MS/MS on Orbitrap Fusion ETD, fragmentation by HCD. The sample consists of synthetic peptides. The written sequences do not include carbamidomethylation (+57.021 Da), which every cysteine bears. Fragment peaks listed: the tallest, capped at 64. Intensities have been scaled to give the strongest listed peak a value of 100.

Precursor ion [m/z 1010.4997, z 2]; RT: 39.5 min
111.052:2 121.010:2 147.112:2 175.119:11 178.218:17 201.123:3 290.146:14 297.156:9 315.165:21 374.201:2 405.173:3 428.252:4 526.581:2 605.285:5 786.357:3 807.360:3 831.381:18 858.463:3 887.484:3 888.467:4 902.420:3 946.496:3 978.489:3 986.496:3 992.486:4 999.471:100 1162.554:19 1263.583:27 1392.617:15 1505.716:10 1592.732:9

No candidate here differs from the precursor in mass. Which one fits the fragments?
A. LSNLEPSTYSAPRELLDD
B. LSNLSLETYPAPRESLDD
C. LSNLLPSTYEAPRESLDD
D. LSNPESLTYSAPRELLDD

B
Matching the b and y ions to the spectrum gives 4 for A, 12 for B, 6 for C and 2 for D.

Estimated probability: 98%
Peak annotations: 201.123 b2, 297.156 b3-18, 315.165 b3, 428.252 b4, 831.381 y7, 858.463 b8, 902.420 y8, 999.471 y9, 1162.554 y10, 1263.583 y11, 1392.617 y12, 1505.716 y13, 1592.732 y14